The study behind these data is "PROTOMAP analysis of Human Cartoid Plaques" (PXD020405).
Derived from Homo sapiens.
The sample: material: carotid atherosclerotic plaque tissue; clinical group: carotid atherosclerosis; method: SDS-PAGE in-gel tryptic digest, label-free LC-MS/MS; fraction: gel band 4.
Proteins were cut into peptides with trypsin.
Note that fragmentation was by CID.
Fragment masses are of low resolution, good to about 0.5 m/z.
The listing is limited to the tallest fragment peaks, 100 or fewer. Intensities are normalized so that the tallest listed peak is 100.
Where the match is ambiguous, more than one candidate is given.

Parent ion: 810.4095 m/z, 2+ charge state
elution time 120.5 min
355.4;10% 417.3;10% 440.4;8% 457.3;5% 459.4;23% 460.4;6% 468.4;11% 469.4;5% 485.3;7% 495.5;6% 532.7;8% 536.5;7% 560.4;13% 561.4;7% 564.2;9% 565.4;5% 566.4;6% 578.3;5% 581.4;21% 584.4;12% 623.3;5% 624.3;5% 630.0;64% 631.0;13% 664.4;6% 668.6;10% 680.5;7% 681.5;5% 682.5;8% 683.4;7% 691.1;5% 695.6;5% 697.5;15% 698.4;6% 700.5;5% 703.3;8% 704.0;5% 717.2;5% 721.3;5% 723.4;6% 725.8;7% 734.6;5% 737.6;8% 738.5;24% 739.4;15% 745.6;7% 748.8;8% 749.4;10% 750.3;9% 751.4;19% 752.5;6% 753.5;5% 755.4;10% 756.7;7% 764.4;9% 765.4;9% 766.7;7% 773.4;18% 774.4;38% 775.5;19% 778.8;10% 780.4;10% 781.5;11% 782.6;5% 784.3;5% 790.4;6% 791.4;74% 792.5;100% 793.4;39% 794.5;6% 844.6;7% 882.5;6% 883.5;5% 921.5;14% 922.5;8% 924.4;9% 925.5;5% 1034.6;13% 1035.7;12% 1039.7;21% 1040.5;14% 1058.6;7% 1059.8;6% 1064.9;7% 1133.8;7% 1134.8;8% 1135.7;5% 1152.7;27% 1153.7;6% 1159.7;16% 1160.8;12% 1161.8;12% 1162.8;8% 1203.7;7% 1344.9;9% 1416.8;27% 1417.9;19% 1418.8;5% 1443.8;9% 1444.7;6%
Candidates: {"GIIAILDDAC[+71.0371]M[+15.9949]NVGK": "75%"}
Explained peaks: 355.4 b4+, 417.3 y4+, 440.4 a5+, 468.4 b5+, 564.2 y5+, 581.4 b6+, 738.5 y6+, 739.4 y6+ isotope, 792.5 y7-NH3+, 793.4 y7-NH3+ isotope, 882.5 b9+, 924.4 y8+, 925.5 y8+ isotope, 1039.7 y9+, 1040.5 y9+ isotope, 1134.8 y10-H2O+, 1152.7 y10+, 1153.7 y10+ isotope, 1203.7 b11+, 1416.8 b13+, 1417.9 b13+ isotope